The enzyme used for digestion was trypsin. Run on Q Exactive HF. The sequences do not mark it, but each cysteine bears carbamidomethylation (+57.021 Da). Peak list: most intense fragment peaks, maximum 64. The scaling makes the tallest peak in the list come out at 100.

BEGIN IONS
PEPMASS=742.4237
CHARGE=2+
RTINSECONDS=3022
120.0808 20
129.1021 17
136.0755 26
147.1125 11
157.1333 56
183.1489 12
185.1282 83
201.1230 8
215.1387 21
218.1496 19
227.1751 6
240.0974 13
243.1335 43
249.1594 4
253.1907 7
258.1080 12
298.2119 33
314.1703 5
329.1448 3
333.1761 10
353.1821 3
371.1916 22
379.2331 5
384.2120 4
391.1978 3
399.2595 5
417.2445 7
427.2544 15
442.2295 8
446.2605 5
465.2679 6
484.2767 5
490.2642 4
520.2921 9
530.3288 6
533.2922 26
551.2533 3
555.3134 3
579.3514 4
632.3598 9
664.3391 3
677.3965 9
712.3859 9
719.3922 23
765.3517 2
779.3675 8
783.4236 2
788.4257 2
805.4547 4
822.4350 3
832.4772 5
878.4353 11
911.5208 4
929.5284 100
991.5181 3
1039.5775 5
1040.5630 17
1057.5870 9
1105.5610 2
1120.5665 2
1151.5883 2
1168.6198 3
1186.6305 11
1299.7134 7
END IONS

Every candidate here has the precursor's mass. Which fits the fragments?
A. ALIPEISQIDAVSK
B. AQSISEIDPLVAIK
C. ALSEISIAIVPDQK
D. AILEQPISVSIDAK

Select D (AILEQPISVSIDAK).

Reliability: 0.99
Assigned peaks: 147.1125 y_1; 218.1496 y_2; 333.1761 y_3; 446.2605 y_4; 533.2922 y_5; 632.3598 y_6; 719.3922 y_7; 832.4772 y_8; 929.5284 y_9; 465.2679 y_9^2+; 1057.5870 y_10; 1186.6305 y_11; 1299.7134 y_12; 185.1282 b_2; 298.2119 b_3; 427.2544 b_4; 555.3134 b_5; 129.1021 y_1-H2O; 201.1230 y_2-NH3; 911.5208 y_9-H2O; 1039.5775 y_10-H2O; 1040.5630 y_10-NH3; 520.2921 y_10-H2O^2+; 1168.6198 y_11-H2O; 157.1333 a_2; 399.2595 a_4; 215.1387 LE-CO internal; 227.1751 IL internal; 240.0974 EQ-H2O internal; 243.1335 LE internal; 258.1080 EQ internal; 353.1821 LEQ-H2O internal; 371.1916 LEQ internal; 484.2767 ILEQ internal